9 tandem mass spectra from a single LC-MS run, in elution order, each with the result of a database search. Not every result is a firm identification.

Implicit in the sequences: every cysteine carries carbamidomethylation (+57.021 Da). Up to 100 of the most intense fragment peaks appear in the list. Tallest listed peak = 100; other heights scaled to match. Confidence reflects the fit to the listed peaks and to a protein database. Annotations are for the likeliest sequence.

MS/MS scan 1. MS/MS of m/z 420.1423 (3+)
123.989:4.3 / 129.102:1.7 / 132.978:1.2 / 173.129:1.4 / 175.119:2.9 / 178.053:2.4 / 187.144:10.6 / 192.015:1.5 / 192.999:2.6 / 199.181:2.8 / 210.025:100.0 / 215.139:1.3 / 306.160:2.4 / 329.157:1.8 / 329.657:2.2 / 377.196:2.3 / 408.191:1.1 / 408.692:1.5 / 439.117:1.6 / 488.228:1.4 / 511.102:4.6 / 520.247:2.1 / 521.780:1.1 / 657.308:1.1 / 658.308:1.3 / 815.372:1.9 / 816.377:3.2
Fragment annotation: y1 = 175.119, y2 = 306.160, y3 = 377.196, y4-17 = 488.228
Plausible peptides:
1) HFGDEDQAMR, carrying an iron(III) ion in place of three protons (+52.911 Da) at an undetermined site, 40%

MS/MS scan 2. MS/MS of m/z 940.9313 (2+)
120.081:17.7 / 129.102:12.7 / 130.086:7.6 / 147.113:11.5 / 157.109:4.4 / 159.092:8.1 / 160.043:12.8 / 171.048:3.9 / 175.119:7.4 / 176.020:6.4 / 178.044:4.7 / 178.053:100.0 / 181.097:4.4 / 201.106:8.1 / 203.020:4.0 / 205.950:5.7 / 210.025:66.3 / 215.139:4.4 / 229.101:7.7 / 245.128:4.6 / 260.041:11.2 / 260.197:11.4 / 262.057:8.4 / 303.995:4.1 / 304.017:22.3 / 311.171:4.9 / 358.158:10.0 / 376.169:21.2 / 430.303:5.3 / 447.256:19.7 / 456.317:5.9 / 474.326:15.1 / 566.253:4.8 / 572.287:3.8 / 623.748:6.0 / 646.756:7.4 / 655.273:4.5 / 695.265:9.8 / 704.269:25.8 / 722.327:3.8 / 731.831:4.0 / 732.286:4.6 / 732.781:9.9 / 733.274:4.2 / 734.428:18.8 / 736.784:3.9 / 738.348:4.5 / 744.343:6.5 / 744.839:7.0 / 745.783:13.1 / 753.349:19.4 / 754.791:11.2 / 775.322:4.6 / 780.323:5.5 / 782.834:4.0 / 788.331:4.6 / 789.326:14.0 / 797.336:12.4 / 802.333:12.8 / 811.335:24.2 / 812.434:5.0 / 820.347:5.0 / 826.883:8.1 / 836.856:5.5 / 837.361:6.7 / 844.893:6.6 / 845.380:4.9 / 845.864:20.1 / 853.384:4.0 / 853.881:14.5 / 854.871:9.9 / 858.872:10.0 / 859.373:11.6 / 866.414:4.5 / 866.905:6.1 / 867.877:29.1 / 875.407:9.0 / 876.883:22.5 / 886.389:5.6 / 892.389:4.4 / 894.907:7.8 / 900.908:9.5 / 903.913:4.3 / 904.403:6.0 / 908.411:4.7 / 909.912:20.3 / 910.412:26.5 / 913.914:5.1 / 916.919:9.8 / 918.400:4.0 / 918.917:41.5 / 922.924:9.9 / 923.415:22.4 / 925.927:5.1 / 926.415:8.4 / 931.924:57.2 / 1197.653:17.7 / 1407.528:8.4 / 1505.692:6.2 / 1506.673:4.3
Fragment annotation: immonium F = 120.081, y1-18 = 129.102, y1-17 = 130.086, y1 = 147.113, a2 = 201.106, b2 = 229.101, y2 = 260.197, internal PVN = 311.171, b3-18 = 358.158, b3 = 376.169, y4-18 = 456.317, y4 = 474.326, b5 = 572.287, b12^2 = 646.756, b13-18^2 = 695.265, b13^2 = 704.269, y14-18^2 = 744.343, y14-17^2 = 744.839, b14-18^2 = 745.783, y14^2 = 753.349, b14^2 = 754.791, b15-18^2 = 802.333, b15^2 = 811.335, y15^2 = 826.883, b16-18^2 = 858.872, b16-18^2 13C = 859.373, b16^2 = 867.877, y16^2 = 875.407, prec-18^2 = 931.924, b13 = 1407.528, y14 = 1505.692
Plausible peptides:
1) MPFPVNHGASSEDTLLK with a calcium ion in place of two protons (+37.947 Da) (unlocalised), 90%

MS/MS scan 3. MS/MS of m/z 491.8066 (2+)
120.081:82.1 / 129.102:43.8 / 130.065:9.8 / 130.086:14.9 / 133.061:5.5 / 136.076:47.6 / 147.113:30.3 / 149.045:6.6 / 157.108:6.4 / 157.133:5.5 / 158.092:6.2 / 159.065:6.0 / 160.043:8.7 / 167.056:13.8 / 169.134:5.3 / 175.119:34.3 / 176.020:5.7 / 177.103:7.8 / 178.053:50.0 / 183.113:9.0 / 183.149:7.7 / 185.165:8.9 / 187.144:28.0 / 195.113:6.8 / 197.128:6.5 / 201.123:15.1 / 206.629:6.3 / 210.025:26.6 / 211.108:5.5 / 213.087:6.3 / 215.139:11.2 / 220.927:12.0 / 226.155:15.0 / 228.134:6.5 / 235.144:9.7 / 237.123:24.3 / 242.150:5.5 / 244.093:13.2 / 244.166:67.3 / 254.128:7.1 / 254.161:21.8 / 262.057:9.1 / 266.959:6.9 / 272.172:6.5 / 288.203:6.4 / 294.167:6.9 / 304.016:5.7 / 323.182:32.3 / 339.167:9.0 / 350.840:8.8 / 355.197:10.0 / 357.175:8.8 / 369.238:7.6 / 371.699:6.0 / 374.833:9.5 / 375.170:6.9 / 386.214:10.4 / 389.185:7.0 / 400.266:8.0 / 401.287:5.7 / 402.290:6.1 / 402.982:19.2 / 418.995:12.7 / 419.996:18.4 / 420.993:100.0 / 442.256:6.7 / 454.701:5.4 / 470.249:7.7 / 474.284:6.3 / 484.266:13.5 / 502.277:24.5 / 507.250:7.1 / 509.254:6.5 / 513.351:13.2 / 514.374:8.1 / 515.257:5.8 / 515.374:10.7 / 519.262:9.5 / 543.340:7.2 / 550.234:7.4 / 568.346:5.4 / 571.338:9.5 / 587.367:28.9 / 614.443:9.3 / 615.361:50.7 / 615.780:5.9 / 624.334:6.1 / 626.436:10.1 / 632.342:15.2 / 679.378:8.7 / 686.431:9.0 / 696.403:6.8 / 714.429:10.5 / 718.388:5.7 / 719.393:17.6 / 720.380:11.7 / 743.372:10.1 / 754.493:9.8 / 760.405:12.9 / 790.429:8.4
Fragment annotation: y1-18 = 157.108, y1-17 = 158.092, y1 = 175.119, a2 = 201.123, b2-18 = 211.108, y2-18 = 254.161, y2 = 272.172, b3-18 = 339.167, b3 = 357.175, y6-17^2 = 369.238, y3 = 400.266, y4 = 513.351, y5 = 626.436, y6 = 754.493
Plausible peptides:
1) EVQLLKPR, 90%
Modifications: none | Formula: C44H79N13O12 | Theoretical neutral mass: 981.5971 Da | Cleavages seen: 6 of 7 | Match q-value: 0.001 | Termini: one end was not made by the enzyme

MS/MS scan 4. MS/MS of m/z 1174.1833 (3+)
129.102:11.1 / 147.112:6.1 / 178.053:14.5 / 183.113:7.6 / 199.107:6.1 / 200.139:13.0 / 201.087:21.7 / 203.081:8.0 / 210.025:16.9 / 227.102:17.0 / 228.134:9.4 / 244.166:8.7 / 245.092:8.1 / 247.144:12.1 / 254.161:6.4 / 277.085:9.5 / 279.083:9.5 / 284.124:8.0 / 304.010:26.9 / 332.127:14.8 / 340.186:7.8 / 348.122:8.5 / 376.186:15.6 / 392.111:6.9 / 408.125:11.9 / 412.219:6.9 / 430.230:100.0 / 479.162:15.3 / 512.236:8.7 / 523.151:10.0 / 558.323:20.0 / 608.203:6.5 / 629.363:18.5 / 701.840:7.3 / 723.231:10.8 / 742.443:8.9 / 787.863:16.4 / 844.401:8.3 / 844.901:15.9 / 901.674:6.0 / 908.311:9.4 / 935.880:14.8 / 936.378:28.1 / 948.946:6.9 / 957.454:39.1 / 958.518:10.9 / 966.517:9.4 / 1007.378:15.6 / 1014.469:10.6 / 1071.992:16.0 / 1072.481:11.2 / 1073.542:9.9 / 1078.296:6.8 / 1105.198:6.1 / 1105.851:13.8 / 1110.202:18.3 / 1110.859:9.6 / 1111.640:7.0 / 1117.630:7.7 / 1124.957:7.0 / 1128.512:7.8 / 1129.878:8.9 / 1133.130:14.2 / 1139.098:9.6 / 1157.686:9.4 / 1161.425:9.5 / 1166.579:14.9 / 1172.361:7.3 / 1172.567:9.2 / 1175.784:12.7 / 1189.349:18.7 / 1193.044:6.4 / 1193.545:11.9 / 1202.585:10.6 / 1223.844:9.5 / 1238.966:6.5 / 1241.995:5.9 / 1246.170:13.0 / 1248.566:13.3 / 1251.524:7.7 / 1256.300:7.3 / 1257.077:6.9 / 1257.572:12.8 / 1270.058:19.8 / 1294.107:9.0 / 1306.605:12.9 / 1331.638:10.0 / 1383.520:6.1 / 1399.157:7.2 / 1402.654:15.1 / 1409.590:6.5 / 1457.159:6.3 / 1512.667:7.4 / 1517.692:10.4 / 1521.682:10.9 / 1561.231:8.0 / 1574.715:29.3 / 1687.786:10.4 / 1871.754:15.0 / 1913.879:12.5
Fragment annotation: y1-18 = 129.102, y1 = 147.112, internal PE-28 = 199.107, internal AK = 200.139, b2 = 201.087, internal PE = 227.102, internal QV = 228.134, internal M[+15.9949]E = 277.085, internal MM[+15.9949] = 279.083, internal PGE = 284.124, b3 = 332.127, internal PEL = 340.186, internal M[+15.9949]ED = 392.111, internal EMM[+15.9949] = 408.125, y4-18 = 412.219, y4 = 430.230, b4 = 479.162, internal PELGD = 512.236, internal MM[+15.9949]ED = 523.151, y5 = 558.323, b5 = 608.203, y6 = 629.363, y13^2 = 701.840, b6 = 723.231, y7 = 742.443, y15^2 = 787.863, y16^2 = 844.401, y16^2 13C = 844.901, b8 = 908.311, y18-17^2 = 948.946, y18^2 = 957.454, y9 = 958.518, b9 = 1007.378, y19^2 = 1014.469, y20^2 = 1071.992, y10 = 1073.542, y21^2 = 1128.512, y22^2 = 1193.044, y22^2 13C = 1193.545, y11 = 1202.585, y23-17^2 = 1248.566, y23^2 = 1257.077, y23^2 13C = 1257.572, y24^2 = 1306.605, y12 = 1331.638, y26^2 = 1399.157, y13 = 1402.654, y28-17^2 = 1512.667, y14 = 1517.692, y15 = 1574.715, y16 = 1687.786, y18 = 1913.879
Plausible peptides:
1) AEMM[+15.9949]EDGQVQEIDNPELGDAEEDSELAKPGEK selected as M+1, 60%
2) AEM[+15.9949]MEDGQVQEIDNPELGDAEEDSELAKPGEK selected as M+1, 35%

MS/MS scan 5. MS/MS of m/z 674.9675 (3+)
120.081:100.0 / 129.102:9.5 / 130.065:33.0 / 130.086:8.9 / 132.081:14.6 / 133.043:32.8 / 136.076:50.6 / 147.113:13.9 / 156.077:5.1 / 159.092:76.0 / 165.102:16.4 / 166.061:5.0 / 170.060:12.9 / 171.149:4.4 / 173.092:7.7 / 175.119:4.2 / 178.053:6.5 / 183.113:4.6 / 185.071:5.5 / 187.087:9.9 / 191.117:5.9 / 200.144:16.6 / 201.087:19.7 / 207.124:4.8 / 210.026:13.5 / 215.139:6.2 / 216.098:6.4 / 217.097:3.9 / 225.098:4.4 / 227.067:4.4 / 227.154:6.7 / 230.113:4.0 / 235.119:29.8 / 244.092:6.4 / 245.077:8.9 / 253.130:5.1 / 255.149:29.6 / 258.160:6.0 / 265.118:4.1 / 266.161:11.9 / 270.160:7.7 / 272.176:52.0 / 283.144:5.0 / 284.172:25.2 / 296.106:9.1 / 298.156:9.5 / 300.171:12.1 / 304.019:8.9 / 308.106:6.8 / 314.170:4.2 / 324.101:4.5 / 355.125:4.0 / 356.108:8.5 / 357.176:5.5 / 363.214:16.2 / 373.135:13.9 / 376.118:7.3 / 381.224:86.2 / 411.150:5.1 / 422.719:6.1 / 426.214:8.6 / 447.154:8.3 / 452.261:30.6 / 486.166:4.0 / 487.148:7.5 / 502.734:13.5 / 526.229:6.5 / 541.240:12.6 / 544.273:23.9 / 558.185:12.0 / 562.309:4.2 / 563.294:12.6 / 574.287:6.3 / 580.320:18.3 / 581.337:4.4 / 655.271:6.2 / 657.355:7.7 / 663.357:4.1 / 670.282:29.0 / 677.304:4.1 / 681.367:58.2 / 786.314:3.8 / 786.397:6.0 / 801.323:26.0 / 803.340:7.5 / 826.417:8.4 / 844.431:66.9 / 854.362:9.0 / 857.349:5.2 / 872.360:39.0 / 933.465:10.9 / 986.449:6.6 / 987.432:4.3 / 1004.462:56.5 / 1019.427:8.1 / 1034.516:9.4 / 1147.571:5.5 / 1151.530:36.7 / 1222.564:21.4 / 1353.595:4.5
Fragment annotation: immonium F = 120.081, y1-18 = 129.102, y1-17 = 130.086, immonium C(cam) = 133.043, immonium Y = 136.076, y1 = 147.113, immonium W = 159.092, y3^2 = 191.117, internal PH-28 = 207.124, internal QD-28 = 216.098, internal DE[-18.0106] = 227.067, internal TQ = 230.113, internal PH = 235.119, internal QD = 244.092, internal YT = 265.118, y2-18 = 266.161, a2 = 272.176, y2 = 284.172, internal CY-28 = 296.106, b2 = 300.171, internal FC = 308.106, internal CY = 324.101, internal QDE[-18.0106] = 355.125, internal LQD = 357.176, y3-18 = 363.214, y3 = 381.224, y7^2 = 422.719, y4 = 452.261, y8^2 = 502.734, b4-17 = 526.229, y5-17 = 563.294, y5 = 580.320, y6-18 = 663.357, y6 = 681.367, b6 = 801.323, y7-18 = 826.417, y7 = 844.431, b7 = 872.360, y8-18 = 986.449, y8-17 = 987.432, y8 = 1004.462, b8 = 1019.427, y9 = 1151.530, y10 = 1222.564
Plausible peptides:
1) WLQDE[-18.0106]M[+15.9949]AFCYTQAPHK, 75%
2) WLQD[-18.0106]EM[+15.9949]AFCYTQAPHK, 10%

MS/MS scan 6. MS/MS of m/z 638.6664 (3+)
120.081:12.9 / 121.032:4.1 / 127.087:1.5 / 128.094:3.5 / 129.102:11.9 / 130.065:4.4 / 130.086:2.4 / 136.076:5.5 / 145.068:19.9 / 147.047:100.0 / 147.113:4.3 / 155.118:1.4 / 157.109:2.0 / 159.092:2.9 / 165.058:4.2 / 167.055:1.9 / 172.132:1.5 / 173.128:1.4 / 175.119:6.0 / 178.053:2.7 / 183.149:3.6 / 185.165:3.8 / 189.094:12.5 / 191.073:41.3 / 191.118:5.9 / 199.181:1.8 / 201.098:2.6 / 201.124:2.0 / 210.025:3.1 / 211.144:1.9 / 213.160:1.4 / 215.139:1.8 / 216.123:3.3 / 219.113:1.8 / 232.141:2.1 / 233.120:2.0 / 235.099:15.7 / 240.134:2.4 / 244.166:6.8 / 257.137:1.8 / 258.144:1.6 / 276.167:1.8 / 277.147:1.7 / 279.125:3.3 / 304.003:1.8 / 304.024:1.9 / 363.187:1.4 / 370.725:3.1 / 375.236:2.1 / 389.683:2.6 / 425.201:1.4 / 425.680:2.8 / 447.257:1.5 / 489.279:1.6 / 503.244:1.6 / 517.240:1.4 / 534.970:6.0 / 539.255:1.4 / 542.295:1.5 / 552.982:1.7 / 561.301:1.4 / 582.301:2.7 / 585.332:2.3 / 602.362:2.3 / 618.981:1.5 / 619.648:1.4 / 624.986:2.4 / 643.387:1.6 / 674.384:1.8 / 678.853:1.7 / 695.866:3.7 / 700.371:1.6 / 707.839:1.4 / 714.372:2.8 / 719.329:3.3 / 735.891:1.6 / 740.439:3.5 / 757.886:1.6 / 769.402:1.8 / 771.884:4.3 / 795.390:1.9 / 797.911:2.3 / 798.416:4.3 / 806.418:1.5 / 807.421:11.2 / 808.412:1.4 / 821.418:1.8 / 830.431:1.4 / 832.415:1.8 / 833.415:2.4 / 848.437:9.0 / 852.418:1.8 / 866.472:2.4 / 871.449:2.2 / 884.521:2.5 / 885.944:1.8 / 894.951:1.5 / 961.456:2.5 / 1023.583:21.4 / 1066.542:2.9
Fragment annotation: immonium F = 120.081, y1-18 = 157.109, y1 = 175.119, a2 = 191.118, b2 = 219.113, y2 = 232.141, y7^2 = 370.725, y6 = 643.387, y13^2 = 695.866, y7 = 740.439, y14^2 = 769.402, y15^2 = 797.911, y15^2 13C = 798.416, y16^2 = 848.437
Plausible peptides:
1) AFTGFIVEADTPGIQIGR with a sodium ion in place of a proton (+21.982 Da) (unlocalised), 30%

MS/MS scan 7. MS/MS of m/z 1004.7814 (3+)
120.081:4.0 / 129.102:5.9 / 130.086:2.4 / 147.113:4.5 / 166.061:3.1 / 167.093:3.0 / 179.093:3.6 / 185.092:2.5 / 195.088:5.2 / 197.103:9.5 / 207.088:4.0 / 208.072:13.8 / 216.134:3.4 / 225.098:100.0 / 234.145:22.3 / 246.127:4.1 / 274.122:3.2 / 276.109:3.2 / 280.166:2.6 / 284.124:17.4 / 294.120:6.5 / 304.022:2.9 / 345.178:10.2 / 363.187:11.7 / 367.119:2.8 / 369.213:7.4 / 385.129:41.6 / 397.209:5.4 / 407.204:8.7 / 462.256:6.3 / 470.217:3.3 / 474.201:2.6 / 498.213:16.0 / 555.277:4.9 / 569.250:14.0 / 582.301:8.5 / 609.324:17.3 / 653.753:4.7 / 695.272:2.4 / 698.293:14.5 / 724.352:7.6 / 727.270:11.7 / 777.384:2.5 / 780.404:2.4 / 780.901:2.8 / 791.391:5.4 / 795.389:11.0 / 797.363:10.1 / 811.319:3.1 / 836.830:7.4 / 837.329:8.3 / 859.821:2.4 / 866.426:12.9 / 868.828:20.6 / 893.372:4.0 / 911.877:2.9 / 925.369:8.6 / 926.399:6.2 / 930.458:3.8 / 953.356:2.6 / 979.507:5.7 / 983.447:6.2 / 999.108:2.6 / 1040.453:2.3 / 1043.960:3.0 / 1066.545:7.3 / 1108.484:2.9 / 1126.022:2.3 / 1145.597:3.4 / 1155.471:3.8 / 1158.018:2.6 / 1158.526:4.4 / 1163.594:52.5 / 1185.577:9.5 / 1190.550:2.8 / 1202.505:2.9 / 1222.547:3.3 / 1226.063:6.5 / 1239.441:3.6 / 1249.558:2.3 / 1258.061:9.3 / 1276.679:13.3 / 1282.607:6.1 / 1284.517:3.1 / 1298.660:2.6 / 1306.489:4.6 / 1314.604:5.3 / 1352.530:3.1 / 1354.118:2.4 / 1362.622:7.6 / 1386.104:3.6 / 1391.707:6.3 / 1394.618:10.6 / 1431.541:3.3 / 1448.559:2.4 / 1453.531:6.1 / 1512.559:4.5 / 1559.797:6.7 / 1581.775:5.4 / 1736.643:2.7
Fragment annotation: immonium F = 120.081, y1-18 = 129.102, y1-17 = 130.086, y1 = 147.113, internal PS = 185.092, a2 = 197.103, b2-18 = 207.088, y2-18 = 216.134, b2 = 225.098, y2 = 234.145, internal CI-28 = 246.127, internal CI = 274.122, internal PAD = 284.124, y3-18 = 345.178, y3 = 363.187, b3-18 = 367.119, internal PSLA = 369.213, b3 = 385.129, internal PADL = 397.209, y4 = 462.256, a4 = 470.217, internal CIAE = 474.201, b4 = 498.213, internal PSLAAD = 555.277, b5 = 569.250, y11^2 = 582.301, y5 = 609.324, b11^2 = 653.753, b6 = 698.293, y6 = 724.352, b12^2 = 727.270, y7-18 = 777.384, y15^2 = 780.404, y15^2 13C = 780.901, y7 = 795.389, b7 = 797.363, b14^2 = 811.319, b15-18^2 = 859.821, y8 = 866.426, b15^2 = 868.828, b16^2 = 925.369, b8 = 926.399, y9 = 979.507, prec-64^3 = 983.447, prec-17^3 = 999.108, b9 = 1040.453, y19^2 = 1043.960, y10 = 1066.545, y20^2 = 1108.484, y21-64^2 = 1126.022, b10 = 1155.471, y21^2 = 1158.018, y21^2 13C = 1158.526, y11 = 1163.594, y22-64^2 = 1190.550, b22^2 = 1202.505, y22^2 = 1222.547, y23-64^2 = 1226.063, y23-17^2 = 1249.558, y23^2 = 1258.061, y12 = 1276.679, y24-64^2 = 1282.607, b11 = 1306.489, y24^2 = 1314.604, y25-64^2 = 1362.622, y25-17^2 = 1386.104, y13 = 1391.707, y25^2 = 1394.618, b12 = 1453.531, y15 = 1559.797, b15 = 1736.643
Plausible peptides:
1) SHCIAEVENDEM[+15.9949]PADLPSLAADFVESK with a sodium ion in place of a proton (+21.982 Da) (unlocalised), 90%

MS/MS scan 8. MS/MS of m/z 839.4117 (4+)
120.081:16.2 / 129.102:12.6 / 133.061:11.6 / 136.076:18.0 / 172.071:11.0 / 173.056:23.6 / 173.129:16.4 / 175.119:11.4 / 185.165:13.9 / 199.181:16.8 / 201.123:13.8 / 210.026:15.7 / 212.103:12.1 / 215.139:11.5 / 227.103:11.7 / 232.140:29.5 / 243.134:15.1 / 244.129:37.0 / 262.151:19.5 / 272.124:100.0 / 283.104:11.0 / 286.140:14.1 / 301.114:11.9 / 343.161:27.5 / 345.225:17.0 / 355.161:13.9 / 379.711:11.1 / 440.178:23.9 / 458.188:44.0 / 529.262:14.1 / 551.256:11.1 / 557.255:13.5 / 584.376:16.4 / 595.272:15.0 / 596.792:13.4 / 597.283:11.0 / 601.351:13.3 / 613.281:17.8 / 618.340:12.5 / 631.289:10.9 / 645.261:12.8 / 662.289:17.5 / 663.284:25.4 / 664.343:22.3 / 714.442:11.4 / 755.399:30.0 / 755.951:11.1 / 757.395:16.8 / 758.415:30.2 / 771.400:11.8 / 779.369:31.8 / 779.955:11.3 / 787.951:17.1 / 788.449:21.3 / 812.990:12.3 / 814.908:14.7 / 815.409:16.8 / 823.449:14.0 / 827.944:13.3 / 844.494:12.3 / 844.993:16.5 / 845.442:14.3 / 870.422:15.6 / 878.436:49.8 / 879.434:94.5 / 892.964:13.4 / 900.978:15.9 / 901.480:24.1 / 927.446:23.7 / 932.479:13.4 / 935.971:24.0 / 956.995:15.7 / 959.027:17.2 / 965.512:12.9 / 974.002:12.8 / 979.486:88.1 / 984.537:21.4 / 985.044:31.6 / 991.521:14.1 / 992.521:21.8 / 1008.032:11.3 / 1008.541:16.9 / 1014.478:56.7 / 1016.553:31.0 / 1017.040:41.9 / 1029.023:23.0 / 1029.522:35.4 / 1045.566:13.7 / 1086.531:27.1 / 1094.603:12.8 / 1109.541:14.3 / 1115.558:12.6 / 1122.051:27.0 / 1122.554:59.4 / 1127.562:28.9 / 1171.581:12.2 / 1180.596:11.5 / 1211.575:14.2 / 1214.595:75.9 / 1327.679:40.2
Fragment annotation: immonium F = 120.081, immonium Y = 136.076, y1 = 175.119, b4 = 440.178, y9^2 = 551.256, y6 = 870.422, y16^2 = 878.436, y7 = 927.446, y8 = 1014.478, y20^2 = 1115.558, b21^2 = 1127.562, y21-17^2 = 1171.581, y10 = 1214.595
Plausible peptides:
1) GTEKWSIVAESKVCNAVVTGLSSGQEYQFR, carrying an aluminium ion in place of three protons (+23.958 Da) at an undetermined site, 40%

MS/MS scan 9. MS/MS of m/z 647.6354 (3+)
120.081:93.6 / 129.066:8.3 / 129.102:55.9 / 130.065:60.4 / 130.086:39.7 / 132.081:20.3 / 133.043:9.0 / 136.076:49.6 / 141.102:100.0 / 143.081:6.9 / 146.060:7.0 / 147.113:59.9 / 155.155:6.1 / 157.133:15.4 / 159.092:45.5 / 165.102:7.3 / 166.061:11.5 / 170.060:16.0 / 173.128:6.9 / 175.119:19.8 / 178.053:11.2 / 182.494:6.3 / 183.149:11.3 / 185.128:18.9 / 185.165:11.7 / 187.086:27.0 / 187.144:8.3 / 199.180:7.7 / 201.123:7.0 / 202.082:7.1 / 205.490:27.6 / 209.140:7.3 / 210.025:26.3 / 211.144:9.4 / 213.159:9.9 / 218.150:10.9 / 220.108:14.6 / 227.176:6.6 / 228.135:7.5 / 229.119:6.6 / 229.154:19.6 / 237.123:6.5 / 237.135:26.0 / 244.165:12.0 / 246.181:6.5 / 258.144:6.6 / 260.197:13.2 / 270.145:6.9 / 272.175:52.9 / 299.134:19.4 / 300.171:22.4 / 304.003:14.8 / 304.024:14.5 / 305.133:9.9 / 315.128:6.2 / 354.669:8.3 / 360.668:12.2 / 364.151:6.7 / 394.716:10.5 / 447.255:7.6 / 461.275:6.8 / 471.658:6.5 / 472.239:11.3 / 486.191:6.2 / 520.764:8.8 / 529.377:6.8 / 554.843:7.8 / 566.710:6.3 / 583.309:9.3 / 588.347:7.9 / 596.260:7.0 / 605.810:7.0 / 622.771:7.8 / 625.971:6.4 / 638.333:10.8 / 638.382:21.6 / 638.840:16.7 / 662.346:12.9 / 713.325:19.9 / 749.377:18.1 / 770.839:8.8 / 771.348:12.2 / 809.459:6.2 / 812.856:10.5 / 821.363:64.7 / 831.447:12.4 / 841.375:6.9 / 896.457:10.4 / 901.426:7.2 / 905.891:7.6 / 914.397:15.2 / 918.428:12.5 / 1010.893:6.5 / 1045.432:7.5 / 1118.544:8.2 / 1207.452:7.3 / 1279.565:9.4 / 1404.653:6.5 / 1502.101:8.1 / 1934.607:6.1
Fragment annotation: no ion series assigned
Plausible peptides: no reliable match

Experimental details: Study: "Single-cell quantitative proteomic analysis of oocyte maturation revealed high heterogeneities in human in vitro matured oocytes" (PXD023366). The sample derives from Homo sapiens. Recorded for this sample: material: oocyte (single cell); time: metaphase II; treatment: in vivo maturation. The sample was digested using trypsin. Measured on Q Exactive HF (HCD).